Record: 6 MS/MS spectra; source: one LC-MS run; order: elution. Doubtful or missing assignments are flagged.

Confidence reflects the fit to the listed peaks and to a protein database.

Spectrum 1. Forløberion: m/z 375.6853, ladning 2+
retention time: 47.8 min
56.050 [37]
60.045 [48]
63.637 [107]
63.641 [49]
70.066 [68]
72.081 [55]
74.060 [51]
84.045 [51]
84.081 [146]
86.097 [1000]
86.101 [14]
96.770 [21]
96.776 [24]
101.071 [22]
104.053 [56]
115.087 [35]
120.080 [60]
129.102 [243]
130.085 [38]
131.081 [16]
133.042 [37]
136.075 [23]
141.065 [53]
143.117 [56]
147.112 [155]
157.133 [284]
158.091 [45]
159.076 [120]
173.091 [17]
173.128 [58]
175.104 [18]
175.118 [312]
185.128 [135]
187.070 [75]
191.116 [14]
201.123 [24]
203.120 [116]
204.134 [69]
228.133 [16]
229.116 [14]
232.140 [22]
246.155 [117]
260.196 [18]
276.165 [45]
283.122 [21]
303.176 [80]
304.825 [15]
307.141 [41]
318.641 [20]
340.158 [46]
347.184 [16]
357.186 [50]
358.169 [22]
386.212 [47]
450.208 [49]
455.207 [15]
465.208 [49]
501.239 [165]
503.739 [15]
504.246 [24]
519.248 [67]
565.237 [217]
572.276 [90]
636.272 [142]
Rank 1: LADM[+15.9949]AGR with an M+1 precursor
Conf.: firm, 99%
Peak annotations:
56.050 [37] = ?
60.045 [48] = ?
63.637 [107] = ?
63.641 [49] = ?
70.066 [68] = ?
72.081 [55] = ?
74.060 [51] = ?
84.045 [51] = ?
84.081 [146] = ?
86.097 [1000] = Imm-L/I
86.101 [14] = ?
96.770 [21] = ?
96.776 [24] = ?
101.071 [22] = ?
104.053 [56] = Imm-M
115.087 [35] = ?
120.080 [60] = ?
129.102 [243] = ?
130.085 [38] = ?
131.081 [16] = ?
133.042 [37] = ?
136.075 [23] = ?
141.065 [53] = ?
143.117 [56] = ?
147.112 [155] = ?
157.133 [284] = a2
158.091 [45] = y1-17
159.076 [120] = internal AD-28
173.091 [17] = ?
173.128 [58] = ?
175.104 [18] = ?
175.118 [312] = y1
185.128 [135] = b2
187.070 [75] = internal AD
191.116 [14] = ?
201.123 [24] = ?
203.120 [116] = ?
204.134 [69] = ?
228.133 [16] = ?
229.116 [14] = ?
232.140 [22] = y2
246.155 [117] = ?
260.196 [18] = ?
276.165 [45] = ?
283.122 [21] = y5^2+
303.176 [80] = y3
304.825 [15] = ?
307.141 [41] = ?
318.641 [20] = y6^2+
340.158 [46] = ?
347.184 [16] = ?
357.186 [50] = ?
358.169 [22] = ?
386.212 [47] = y4-64
450.208 [49] = y4
455.207 [15] = ?
465.208 [49] = ?
501.239 [165] = y5-64
503.739 [15] = ?
504.246 [24] = ?
519.248 [67] = ?
565.237 [217] = y5
572.276 [90] = y6-64
636.272 [142] = y6

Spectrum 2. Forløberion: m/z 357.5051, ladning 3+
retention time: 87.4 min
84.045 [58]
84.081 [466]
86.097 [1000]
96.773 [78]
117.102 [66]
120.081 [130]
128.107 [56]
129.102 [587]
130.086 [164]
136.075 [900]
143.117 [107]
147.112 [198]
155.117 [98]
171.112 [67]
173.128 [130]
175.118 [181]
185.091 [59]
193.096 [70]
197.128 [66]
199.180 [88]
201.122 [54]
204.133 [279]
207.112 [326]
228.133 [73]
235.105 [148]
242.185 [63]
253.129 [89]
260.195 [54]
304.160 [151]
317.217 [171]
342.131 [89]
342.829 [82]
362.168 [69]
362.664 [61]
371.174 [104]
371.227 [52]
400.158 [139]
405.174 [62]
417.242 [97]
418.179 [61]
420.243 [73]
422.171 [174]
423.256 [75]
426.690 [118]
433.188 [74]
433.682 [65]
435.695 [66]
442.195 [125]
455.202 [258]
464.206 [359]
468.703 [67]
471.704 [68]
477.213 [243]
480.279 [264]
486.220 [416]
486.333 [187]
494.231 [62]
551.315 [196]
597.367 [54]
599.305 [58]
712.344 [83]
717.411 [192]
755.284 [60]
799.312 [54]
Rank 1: VTEVTDQLK with a calcium ion in place of two protons (+37.947 Da); the site is not settled
Conf.: good, 90%
Peak annotations:
84.045 [58] = Imm-E-18
84.081 [466] = Imm-K-17
86.097 [1000] = Imm-L/I
96.773 [78] = ?
117.102 [66] = ?
120.081 [130] = ?
128.107 [56] = ?
129.102 [587] = y1-18
130.086 [164] = y1-17
136.075 [900] = ?
143.117 [107] = ?
147.112 [198] = y1
155.117 [98] = ?
171.112 [67] = ?
173.128 [130] = a2
175.118 [181] = ?
185.091 [59] = ?
193.096 [70] = ?
197.128 [66] = ?
199.180 [88] = ?
201.122 [54] = b2
204.133 [279] = ?
207.112 [326] = ?
228.133 [73] = ?
235.105 [148] = ?
242.185 [63] = y2-18
253.129 [89] = ?
260.195 [54] = y2
304.160 [151] = ?
317.217 [171] = ?
342.131 [89] = ?
342.829 [82] = ?
362.168 [69] = y6-18^2+
362.664 [61] = y6-17^2+
371.174 [104] = y6^2+
371.227 [52] = y3-17
400.158 [139] = ?
405.174 [62] = ?
417.242 [97] = ?
418.179 [61] = ?
420.243 [73] = ?
422.171 [174] = ?
423.256 [75] = ?
426.690 [118] = y7-18^2+
433.188 [74] = ?
433.682 [65] = ?
435.695 [66] = y7^2+
442.195 [125] = ?
455.202 [258] = ?
464.206 [359] = ?
468.703 [67] = ?
471.704 [68] = ?
477.213 [243] = y8-18^2+
480.279 [264] = ?
486.220 [416] = y8^2+
486.333 [187] = ?
494.231 [62] = ?
551.315 [196] = ?
597.367 [54] = ?
599.305 [58] = ?
712.344 [83] = ?
717.411 [192] = ?
755.284 [60] = ?
799.312 [54] = ?

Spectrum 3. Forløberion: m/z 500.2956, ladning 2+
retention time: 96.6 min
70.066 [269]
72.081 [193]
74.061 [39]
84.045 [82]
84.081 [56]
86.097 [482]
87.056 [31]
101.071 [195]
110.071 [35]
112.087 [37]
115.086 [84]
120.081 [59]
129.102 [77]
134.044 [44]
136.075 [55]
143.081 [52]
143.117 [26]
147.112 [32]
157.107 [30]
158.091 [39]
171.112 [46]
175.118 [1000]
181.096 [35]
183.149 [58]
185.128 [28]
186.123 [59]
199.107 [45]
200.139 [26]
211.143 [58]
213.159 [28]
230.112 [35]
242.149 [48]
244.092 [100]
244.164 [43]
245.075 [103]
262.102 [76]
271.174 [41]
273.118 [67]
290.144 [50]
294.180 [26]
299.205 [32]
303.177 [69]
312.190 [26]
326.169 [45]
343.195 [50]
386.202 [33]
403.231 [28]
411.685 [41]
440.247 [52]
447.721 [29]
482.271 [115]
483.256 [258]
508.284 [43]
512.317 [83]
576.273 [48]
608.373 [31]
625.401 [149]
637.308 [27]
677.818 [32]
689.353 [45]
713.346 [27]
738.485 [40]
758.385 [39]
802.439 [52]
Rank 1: [+57.0215]-INKVIIQD
Conf.: good, 85%
Peak annotations:
70.066 [269] = ?
72.081 [193] = Imm-V
74.061 [39] = ?
84.045 [82] = Imm-Q-17
84.081 [56] = Imm-K-17
86.097 [482] = Imm-L/I
87.056 [31] = Imm-N
101.071 [195] = Imm-Q
110.071 [35] = ?
112.087 [37] = ?
115.086 [84] = ?
120.081 [59] = ?
129.102 [77] = ?
134.044 [44] = y1
136.075 [55] = ?
143.081 [52] = ?
143.117 [26] = a1
147.112 [32] = ?
157.107 [30] = ?
158.091 [39] = ?
171.112 [46] = b1
175.118 [1000] = ?
181.096 [35] = ?
183.149 [58] = ?
185.128 [28] = ?
186.123 [59] = ?
199.107 [45] = ?
200.139 [26] = ?
211.143 [58] = ?
213.159 [28] = ?
230.112 [35] = ?
242.149 [48] = ?
244.092 [100] = y2-18
244.164 [43] = ?
245.075 [103] = y2-17
262.102 [76] = y2
271.174 [41] = ?
273.118 [67] = ?
290.144 [50] = ?
294.180 [26] = ?
299.205 [32] = ?
303.177 [69] = ?
312.190 [26] = ?
326.169 [45] = ?
343.195 [50] = ?
386.202 [33] = ?
403.231 [28] = ?
411.685 [41] = ?
440.247 [52] = ?
447.721 [29] = ?
482.271 [115] = ?
483.256 [258] = ?
508.284 [43] = ?
512.317 [83] = b4
576.273 [48] = ?
608.373 [31] = b5-17
625.401 [149] = b5
637.308 [27] = ?
677.818 [32] = ?
689.353 [45] = ?
713.346 [27] = ?
738.485 [40] = b6
758.385 [39] = ?
802.439 [52] = ?

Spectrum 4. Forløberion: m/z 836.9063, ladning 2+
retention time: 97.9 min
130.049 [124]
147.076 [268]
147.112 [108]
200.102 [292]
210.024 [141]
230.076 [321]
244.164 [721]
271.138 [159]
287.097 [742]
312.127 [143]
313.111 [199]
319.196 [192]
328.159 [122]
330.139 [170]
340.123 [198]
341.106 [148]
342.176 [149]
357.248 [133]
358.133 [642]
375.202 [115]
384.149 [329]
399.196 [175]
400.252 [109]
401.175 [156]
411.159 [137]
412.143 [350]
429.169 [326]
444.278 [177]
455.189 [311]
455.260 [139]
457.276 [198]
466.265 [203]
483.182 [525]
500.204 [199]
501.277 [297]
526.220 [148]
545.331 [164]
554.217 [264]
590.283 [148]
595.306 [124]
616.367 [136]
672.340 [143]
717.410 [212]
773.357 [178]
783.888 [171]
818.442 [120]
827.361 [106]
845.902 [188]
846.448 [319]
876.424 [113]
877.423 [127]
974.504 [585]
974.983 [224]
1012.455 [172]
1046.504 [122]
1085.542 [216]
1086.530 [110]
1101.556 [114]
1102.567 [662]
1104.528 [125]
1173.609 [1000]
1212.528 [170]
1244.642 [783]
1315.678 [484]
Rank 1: GD[+57.0215]GAAAAQQETATSLPK
Conf.: tentative, 55%
Alternatives: [+57.0215]-GDGAAAAQQETATSLPK [speculative, 5%]
The fragments leave the site open.
Peak annotations for the leading candidate:
130.049 [124] = ?
147.076 [268] = ?
147.112 [108] = y1
200.102 [292] = internal AQ
210.024 [141] = ?
230.076 [321] = b2
244.164 [721] = y2
271.138 [159] = internal AAQ
287.097 [742] = b3
312.127 [143] = ?
313.111 [199] = ?
319.196 [192] = ?
328.159 [122] = internal AQQ
330.139 [170] = a4
340.123 [198] = b4-18
341.106 [148] = ?
342.176 [149] = internal AAAQ
357.248 [133] = y3
358.133 [642] = b4
375.202 [115] = ?
384.149 [329] = ?
399.196 [175] = internal AAQQ
400.252 [109] = ?
401.175 [156] = a5
411.159 [137] = b5-18
412.143 [350] = ?
429.169 [326] = b5
444.278 [177] = y4
455.189 [311] = ?
455.260 [139] = ?
457.276 [198] = ?
466.265 [203] = ?
483.182 [525] = ?
500.204 [199] = b6
501.277 [297] = ?
526.220 [148] = ?
545.331 [164] = y5
554.217 [264] = ?
590.283 [148] = ?
595.306 [124] = ?
616.367 [136] = y6
672.340 [143] = ?
717.410 [212] = y7
773.357 [178] = ?
783.888 [171] = ?
818.442 [120] = ?
827.361 [106] = b9
845.902 [188] = ?
846.448 [319] = y8
876.424 [113] = ?
877.423 [127] = ?
974.504 [585] = y9
974.983 [224] = ?
1012.455 [172] = ?
1046.504 [122] = ?
1085.542 [216] = y10-17
1086.530 [110] = ?
1101.556 [114] = ?
1102.567 [662] = y10
1104.528 [125] = ?
1173.609 [1000] = y11
1212.528 [170] = ?
1244.642 [783] = y12
1315.678 [484] = y13

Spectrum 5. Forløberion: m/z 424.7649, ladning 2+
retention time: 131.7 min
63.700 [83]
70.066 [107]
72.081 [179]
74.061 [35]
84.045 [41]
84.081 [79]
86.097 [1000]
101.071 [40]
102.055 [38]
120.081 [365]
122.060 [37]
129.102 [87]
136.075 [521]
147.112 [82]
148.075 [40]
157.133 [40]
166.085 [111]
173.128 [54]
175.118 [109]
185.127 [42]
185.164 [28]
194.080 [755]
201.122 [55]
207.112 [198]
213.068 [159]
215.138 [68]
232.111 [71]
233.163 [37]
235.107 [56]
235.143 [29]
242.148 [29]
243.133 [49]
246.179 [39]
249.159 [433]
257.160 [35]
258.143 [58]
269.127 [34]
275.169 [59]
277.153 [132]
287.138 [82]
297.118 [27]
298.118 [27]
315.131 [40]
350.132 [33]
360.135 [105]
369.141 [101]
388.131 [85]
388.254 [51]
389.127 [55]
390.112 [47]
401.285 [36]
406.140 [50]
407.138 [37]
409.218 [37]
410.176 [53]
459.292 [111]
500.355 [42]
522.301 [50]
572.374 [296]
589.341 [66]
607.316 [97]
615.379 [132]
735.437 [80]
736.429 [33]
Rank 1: LYALLAGK
Conf.: tentative, 60%
Peak annotations:
63.700 [83] = ?
70.066 [107] = ?
72.081 [179] = ?
74.061 [35] = ?
84.045 [41] = ?
84.081 [79] = Imm-K-17
86.097 [1000] = Imm-L/I
101.071 [40] = ?
102.055 [38] = ?
120.081 [365] = ?
122.060 [37] = ?
129.102 [87] = y1-18
136.075 [521] = Imm-Y
147.112 [82] = y1
148.075 [40] = ?
157.133 [40] = ?
166.085 [111] = ?
173.128 [54] = ?
175.118 [109] = ?
185.127 [42] = ?
185.164 [28] = ?
194.080 [755] = ?
201.122 [55] = ?
207.112 [198] = ?
213.068 [159] = ?
215.138 [68] = ?
232.111 [71] = ?
233.163 [37] = ?
235.107 [56] = ?
235.143 [29] = ?
242.148 [29] = internal LAG
243.133 [49] = ?
246.179 [39] = ?
249.159 [433] = a2
257.160 [35] = y3-18
258.143 [58] = y3-17
269.127 [34] = ?
275.169 [59] = y3
277.153 [132] = b2
287.138 [82] = ?
297.118 [27] = ?
298.118 [27] = ?
315.131 [40] = ?
350.132 [33] = ?
360.135 [105] = ?
369.141 [101] = ?
388.131 [85] = ?
388.254 [51] = y4
389.127 [55] = ?
390.112 [47] = ?
401.285 [36] = ?
406.140 [50] = ?
407.138 [37] = ?
409.218 [37] = ?
410.176 [53] = ?
459.292 [111] = ?
500.355 [42] = ?
522.301 [50] = ?
572.374 [296] = y6
589.341 [66] = ?
607.316 [97] = ?
615.379 [132] = ?
735.437 [80] = y7
736.429 [33] = ?

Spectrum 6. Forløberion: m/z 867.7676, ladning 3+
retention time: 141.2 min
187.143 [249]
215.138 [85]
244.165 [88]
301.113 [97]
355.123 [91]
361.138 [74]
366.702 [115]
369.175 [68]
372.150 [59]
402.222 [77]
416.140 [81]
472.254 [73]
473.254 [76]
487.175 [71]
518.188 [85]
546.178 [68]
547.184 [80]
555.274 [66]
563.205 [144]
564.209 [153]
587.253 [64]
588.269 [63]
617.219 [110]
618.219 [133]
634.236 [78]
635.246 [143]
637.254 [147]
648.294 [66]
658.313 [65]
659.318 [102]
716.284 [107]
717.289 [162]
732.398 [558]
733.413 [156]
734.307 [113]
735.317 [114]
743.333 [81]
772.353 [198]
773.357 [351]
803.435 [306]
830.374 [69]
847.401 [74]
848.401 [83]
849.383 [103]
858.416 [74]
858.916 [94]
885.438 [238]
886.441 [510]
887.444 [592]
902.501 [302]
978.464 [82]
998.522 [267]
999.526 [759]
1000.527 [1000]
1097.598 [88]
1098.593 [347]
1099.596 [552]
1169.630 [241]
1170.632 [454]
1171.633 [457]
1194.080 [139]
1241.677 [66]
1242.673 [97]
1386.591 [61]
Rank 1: TLPDGVSVSQDNNC[+57.0215]IVVAPSTSK[+57.0215]R
Conf.: speculative, 35%
Peak annotations:
187.143 [249] = a2
215.138 [85] = b2
244.165 [88] = ?
301.113 [97] = ?
355.123 [91] = ?
361.138 [74] = ?
366.702 [115] = y6^2+
369.175 [68] = ?
372.150 [59] = ?
402.222 [77] = y7^2+
416.140 [81] = ?
472.254 [73] = ?
473.254 [76] = ?
487.175 [71] = ?
518.188 [85] = ?
546.178 [68] = ?
547.184 [80] = ?
555.274 [66] = ?
563.205 [144] = ?
564.209 [153] = ?
587.253 [64] = ?
588.269 [63] = ?
617.219 [110] = ?
618.219 [133] = ?
634.236 [78] = ?
635.246 [143] = ?
637.254 [147] = ?
648.294 [66] = ?
658.313 [65] = ?
659.318 [102] = ?
716.284 [107] = ?
717.289 [162] = ?
732.398 [558] = y6
733.413 [156] = ?
734.307 [113] = ?
735.317 [114] = ?
743.333 [81] = ?
772.353 [198] = ?
773.357 [351] = ?
803.435 [306] = y7
830.374 [69] = ?
847.401 [74] = ?
848.401 [83] = ?
849.383 [103] = ?
858.416 [74] = ?
858.916 [94] = ?
885.438 [238] = ?
886.441 [510] = ?
887.444 [592] = ?
902.501 [302] = y8
978.464 [82] = ?
998.522 [267] = ?
999.526 [759] = ?
1000.527 [1000] = ?
1097.598 [88] = ?
1098.593 [347] = ?
1099.596 [552] = ?
1169.630 [241] = ?
1170.632 [454] = ?
1171.633 [457] = ?
1194.080 [139] = y22^2+
1241.677 [66] = ?
1242.673 [97] = ?
1386.591 [61] = ?

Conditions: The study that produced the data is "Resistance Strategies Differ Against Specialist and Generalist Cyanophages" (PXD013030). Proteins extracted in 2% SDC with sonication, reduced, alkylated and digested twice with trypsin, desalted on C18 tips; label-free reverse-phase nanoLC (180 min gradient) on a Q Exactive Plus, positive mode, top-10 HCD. Conditions of this sample: organism: Synechococcus; treatment: cyanophage infection. The sample was digested using trypsin. These are HCD spectra.